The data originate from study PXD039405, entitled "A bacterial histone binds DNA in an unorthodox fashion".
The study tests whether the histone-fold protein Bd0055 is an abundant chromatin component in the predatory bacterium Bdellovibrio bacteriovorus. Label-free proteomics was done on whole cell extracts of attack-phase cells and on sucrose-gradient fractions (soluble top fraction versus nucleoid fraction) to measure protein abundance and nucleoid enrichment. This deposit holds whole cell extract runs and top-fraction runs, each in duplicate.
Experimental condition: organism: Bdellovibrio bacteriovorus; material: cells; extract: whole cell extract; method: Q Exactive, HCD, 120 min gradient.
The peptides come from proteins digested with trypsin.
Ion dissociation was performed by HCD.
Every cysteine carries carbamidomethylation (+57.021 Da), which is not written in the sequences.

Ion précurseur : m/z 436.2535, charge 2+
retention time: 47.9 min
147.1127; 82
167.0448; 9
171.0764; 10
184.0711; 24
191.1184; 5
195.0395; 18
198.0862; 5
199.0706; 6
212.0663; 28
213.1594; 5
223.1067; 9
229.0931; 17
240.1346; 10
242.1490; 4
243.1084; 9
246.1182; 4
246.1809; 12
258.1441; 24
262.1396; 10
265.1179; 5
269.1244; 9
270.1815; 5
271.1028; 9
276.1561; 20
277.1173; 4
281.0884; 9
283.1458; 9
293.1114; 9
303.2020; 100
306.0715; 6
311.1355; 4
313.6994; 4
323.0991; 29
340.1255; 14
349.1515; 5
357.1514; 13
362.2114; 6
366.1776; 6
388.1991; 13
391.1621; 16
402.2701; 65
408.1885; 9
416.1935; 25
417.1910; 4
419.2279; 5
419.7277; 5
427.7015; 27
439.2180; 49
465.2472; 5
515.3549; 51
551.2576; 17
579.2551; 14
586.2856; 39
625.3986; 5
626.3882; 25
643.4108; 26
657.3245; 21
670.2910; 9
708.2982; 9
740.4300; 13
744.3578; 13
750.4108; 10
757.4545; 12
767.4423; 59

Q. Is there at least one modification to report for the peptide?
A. None.

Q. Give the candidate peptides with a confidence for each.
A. {"NNQLVGVK": "99%"}

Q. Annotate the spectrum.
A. 303.2020 (y3); 147.1127 (y1); 402.2701 (y4); 515.3549 (y5); 212.0663 (b2-17); 643.4108 (y6); 626.3882 (y6-17); 229.0931 (b2); 340.1255 (b3-17); 740.4300 (y7-17); 357.1514 (b3); 757.4545 (y7); 246.1809 (y2); 243.1084 (internal NQ); 213.1594 (internal LV); 270.1815 (internal LVG); 313.6994 (y6-17^2); 242.1490 (internal QL)
Probably mixed in: QSAFYEK (2+), giving 276.1561 (y2); 439.2180 (y3); 586.2856 (y4); 657.3245 (y5); 744.3578 (y6)